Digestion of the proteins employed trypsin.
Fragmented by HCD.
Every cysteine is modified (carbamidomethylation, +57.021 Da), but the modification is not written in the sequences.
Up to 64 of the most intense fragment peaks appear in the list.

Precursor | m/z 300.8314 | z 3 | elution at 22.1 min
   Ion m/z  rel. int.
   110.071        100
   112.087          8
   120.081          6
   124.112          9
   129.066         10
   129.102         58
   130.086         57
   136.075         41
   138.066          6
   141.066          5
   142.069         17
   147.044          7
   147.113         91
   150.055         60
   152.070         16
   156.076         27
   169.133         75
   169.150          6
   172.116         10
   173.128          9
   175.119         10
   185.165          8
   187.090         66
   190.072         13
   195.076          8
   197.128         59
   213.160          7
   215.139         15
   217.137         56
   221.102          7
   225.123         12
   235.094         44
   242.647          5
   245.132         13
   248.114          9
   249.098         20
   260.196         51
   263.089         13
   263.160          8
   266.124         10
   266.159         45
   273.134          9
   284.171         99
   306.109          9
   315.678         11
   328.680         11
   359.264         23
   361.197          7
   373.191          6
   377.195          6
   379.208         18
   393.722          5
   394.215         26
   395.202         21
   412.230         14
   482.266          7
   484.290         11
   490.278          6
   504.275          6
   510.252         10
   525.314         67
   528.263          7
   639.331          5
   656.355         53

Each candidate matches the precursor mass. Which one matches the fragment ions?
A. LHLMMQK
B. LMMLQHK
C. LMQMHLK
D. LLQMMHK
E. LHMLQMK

It's B: LMMLQHK. b and y ions that find a matching peak: 1 for A, 8 for B, 6 for C, 2 for D and 1 for E.

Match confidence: 0.99
Annotation:
147.113  y1
284.171  y2
412.230  y3
525.314  y4
263.160  y4^2
656.355  y5
328.680  y5^2
245.132  b2
129.102  y1-H2O
130.086  y1-NH3
266.159  y2-H2O
395.202  y3-NH3
639.331  y5-NH3
217.137  a2
373.191  MLQ internal
379.208  LQH internal
510.252  MLQH internal
110.071  Imm-H